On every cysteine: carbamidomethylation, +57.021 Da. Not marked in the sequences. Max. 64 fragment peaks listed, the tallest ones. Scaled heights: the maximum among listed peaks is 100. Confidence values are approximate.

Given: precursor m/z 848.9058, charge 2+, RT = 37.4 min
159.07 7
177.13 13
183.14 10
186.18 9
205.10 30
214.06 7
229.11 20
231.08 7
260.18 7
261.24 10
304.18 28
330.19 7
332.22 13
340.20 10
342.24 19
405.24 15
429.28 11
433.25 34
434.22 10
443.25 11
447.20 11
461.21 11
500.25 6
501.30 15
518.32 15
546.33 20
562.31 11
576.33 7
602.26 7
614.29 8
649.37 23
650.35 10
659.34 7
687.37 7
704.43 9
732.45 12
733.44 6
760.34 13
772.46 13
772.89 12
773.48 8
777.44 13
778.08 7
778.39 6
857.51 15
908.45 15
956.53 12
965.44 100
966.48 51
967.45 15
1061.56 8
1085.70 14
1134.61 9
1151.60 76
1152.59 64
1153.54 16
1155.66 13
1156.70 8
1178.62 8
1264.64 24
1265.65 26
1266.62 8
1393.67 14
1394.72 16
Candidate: GFVELWGMQSTEANK
Posterior probability: 99%
Modified residues: none | Molecular formula: C75H113N19O24S | Calculated mass: 1695.7927 Da | Precursor mass error: +2.6 ppm | Explained intensity: 64% | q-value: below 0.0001 | Source protein: Argininosuccinate synthase (argG, A9A1K3) | Location: 376-390 | Protein's organism: Nitrosopumilus maritimus | Measured neutral mass: 1695.797 Da
Fragment matches:
imm(W)	159.07
a2	177.13
b2	205.10
y2	261.24
b3	304.18
y3	332.22
a4	405.24
b4	433.25
b4 13C	434.22
y4-H2O	443.25
y4	461.21
a5	518.32
b5	546.33
y5	562.31
y10 2+	576.33
y6	649.37
y6 13C	650.35
a6	704.43
b6	732.45
b6 13C	733.44
y7-NH3	760.34
y7	777.44
y8	908.45
y9	965.44
y9 13C	966.48
y10-NH3	1134.61
y10	1151.60
y10 13C	1152.59
y11	1264.64
y12	1393.67

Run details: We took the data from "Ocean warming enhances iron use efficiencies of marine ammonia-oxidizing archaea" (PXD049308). The origin of the sample is Nitrosopumilus maritimus SCM1. Experimental condition: strain: SCM1; material: whole cells; medium: trace metal clean medium with 1 mM ammonia. Proteins were proteolysed with trypsin. Instrument | Orbitrap Fusion. Expect fragment mass errors of up to 0.5 m/z.